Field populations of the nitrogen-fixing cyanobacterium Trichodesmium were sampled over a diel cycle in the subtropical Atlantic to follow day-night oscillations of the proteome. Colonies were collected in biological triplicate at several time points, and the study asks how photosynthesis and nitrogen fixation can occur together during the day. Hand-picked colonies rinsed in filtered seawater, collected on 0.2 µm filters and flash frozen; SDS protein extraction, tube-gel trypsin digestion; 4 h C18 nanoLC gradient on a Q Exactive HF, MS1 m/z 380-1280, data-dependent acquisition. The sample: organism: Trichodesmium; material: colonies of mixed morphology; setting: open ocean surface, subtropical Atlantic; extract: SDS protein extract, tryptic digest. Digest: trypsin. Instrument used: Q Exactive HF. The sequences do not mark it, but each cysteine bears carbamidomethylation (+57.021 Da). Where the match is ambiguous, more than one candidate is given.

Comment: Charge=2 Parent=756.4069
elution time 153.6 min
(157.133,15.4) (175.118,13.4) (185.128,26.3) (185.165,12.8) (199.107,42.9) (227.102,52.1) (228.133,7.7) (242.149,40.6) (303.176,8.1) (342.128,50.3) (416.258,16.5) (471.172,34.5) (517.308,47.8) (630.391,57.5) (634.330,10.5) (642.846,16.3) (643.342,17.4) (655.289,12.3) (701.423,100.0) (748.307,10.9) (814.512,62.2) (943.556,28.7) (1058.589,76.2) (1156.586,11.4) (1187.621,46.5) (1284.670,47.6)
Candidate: GGIPEDELALTLQR 50%; alternatively GGLPEDELALTLQR 50%
The I/L forms fit the peaks equally well.
Assignments (top candidate): 157.133 = int(LA-CO), 175.118 = y1, 185.128 = int(LA), 199.107 = int(PE-CO), 227.102 = int(PE), 228.133 = b3, 242.149 = int(LQ), 303.176 = y2, 342.128 = int(PED), 416.258 = y3, 471.172 = int(PEDE), 517.308 = y4, 630.391 = y5, 634.330 = y11-NH3++, 642.846 = y11++, 655.289 = int(PEDELA), 701.423 = y6, 814.512 = y7, 943.556 = y8, 1058.589 = y9, 1187.621 = y10, 1284.670 = y11